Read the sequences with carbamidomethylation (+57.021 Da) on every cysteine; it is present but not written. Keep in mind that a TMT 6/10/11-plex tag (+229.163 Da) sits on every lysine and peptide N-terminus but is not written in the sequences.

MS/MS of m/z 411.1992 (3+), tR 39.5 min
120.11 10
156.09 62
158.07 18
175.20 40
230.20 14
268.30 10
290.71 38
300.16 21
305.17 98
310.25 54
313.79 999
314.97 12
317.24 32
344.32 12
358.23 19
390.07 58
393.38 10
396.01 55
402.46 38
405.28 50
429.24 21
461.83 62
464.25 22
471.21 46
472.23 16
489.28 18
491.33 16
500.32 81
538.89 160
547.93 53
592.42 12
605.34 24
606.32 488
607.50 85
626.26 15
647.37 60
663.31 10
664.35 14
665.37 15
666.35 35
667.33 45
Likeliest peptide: NFDCRPGH 0.95
Elemental formula: C49[13C]4H79N16[15N]O15S; Matched intensity: 65%; Bond coverage: 3 of 7; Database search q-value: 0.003; From protein: S-adenosylmethionine synthase (PAPYR_3833, A0ABQ8UNS9); Protein positions: 345-352; Organism: Paratrimastix pyriformis; Specificity: one end was not made by the enzyme; Order not fixed by the main ion series: N1-D3, C4-R5, P6-G7
Annotation: y5++ at 313.79, b3 at 606.32, b7++ at 538.89, b3 isotope at 607.50, b5++ at 461.83, y1 at 156.09, y3 at 310.25

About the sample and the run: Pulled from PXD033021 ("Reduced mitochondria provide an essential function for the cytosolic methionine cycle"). The biological material was derived from Paratrimastix pyriformis. Peptides were produced with trypsin as the protease. Data were collected with CID fragmentation on Orbitrap Fusion. The fragment scans are low resolution (about ±0.5 m/z).